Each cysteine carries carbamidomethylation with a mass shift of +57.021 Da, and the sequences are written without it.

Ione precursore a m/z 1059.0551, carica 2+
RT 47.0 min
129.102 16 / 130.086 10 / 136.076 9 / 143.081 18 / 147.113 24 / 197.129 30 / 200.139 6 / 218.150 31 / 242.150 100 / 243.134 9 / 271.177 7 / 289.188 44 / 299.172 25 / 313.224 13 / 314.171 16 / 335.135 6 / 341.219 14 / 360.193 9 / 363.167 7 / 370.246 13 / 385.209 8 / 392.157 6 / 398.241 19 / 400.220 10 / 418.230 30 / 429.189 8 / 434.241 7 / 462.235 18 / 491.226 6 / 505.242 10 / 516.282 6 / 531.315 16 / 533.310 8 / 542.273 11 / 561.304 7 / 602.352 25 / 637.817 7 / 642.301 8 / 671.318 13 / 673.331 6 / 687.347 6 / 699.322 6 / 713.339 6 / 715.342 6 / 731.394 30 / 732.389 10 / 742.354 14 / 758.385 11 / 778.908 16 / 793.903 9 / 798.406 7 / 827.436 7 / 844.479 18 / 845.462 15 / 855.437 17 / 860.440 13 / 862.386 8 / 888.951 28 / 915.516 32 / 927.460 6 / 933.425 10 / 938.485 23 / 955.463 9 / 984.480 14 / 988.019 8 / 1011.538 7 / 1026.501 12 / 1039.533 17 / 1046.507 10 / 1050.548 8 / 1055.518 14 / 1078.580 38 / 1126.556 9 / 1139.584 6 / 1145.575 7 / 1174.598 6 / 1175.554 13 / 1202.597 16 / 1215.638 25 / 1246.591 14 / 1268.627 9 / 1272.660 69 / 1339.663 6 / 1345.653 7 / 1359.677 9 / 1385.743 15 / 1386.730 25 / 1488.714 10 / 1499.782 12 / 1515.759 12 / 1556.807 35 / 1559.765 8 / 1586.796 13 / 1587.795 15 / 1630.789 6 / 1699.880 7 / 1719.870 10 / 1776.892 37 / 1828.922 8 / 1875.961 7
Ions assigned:
mz,ion
129.10,y1-H2O
130.09,y1-NH3
136.08,immonium Y
143.08,b2
147.11,y1
200.14,y2-H2O
218.15,y2
242.15,b3
243.13,internal IE
271.18,y3-H2O
289.19,y3
313.22,a4
314.17,internal AIE
335.14,internal YGN
341.22,b4
370.25,a5
385.21,internal AIEA
392.16,internal GYGN
398.24,b5
400.22,y4-H2O
418.23,y4
429.19,internal GHYA
531.32,y5
533.31,a6
561.30,b6
602.35,y6
715.34,b8-NH3
731.39,y7
758.39,b15(2+)
778.91,y15(2+)
793.90,b16(2+)
827.44,b9-H2O
844.48,y8
860.44,y16(2+)
888.95,y17(2+)
915.52,y9
938.49,y18(2+)
988.02,y19(2+)
1011.54,a11
1039.53,b11
1050.55,parent-NH3(2+)
1078.58,y10
1174.60,a12
1202.60,b12
1215.64,y11
1272.66,y12
1385.74,y13
1386.73,b14
1499.78,y14
1515.76,b15
1556.81,y15
1586.80,b16
1587.80,b16 M+1
1699.88,b17
1719.87,y16
1776.89,y17
1828.92,b18
1875.96,y18
Matches:
1. AAVVGYGNIGHYAIEALEAAK, 0.99
Theoretical neutral mass: 2116.0953 Da | Error: +0.2 ppm | Matched intensity: 71% | Backbone bonds with an ion: 19 of 20 | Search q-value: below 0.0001 | Measured neutral mass: 2116.096 Da | Stretches of unproven order: none

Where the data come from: Organism(s): Prevotella intermedia ATCC 25611 = DSM 20706. Recorded for this sample: strain: ATCC 25611. Digest: trypsin. The peptides were measured on Orbitrap Fusion Lumos.